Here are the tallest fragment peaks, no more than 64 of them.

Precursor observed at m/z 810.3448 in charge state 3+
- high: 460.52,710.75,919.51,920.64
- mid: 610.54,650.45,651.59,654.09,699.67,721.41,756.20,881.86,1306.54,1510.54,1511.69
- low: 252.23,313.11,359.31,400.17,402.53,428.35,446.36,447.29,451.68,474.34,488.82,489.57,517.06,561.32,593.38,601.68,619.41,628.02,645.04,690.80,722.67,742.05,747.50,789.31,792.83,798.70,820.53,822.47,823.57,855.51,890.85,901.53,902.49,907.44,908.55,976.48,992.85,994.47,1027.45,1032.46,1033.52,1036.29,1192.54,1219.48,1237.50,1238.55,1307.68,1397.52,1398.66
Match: (+229.16)-TASDTDSSY(+79.97)C(+57.02)IPTAGM(+15.99)SPSR (tentative, 45%); alternatively (+229.16)-TASDTDSS(+79.97)YC(+57.02)IPTAGM(+15.99)SPSR (speculative, 35%); alternatively (+229.16)-TASDTDS(+79.97)SYC(+57.02)IPTAGM(+15.99)SPSR (speculative, 15%)
Protein's organism: Homo sapiens | Observed mass: 2428.013 Da
Fragment annotation (top candidate): y9 = 919.51, y9^2 = 460.52, y9 M+1 = 920.64, y6 = 650.45, b14-18^2 or b14-17^2 = 881.86, b11^2 = 756.20, b11 M+1 = 1511.69, b11 = 1510.54, b10^2 = 699.67, y7 = 721.41, y6 M+1 = 651.59, y4 = 446.36, b7 = 907.44, b9 = 1237.50, y9-18 = 901.53, b10 = 1397.52, b6 = 820.53, y8 = 822.47, y3 = 359.31, y10^2 = 517.06, b8 = 994.47, b10 M+1 = 1398.66, b17^2 = 1036.29, b9 M+1 = 1238.55, b7 M+1 = 908.55, y5 = 593.38, y11 = 1192.54, y8 M+1 = 823.57, y4 M+1 = 447.29

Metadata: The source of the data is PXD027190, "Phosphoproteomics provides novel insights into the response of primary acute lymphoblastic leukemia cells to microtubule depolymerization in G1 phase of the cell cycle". The sample material stems from Homo sapiens. RIPA lysis, FASP trypsin/LysC digestion, TMT10-plex labelling, TiO2 and Fe-NTA phosphopeptide enrichment, basic pH RP fractionation into 18 super-fractions, nanoLC C18, Orbitrap Fusion Lumos SPS-MS3. Protease: trypsin. Note that the instrument was Orbitrap Fusion Lumos. MS2 resolution: low (0.5 m/z tolerance).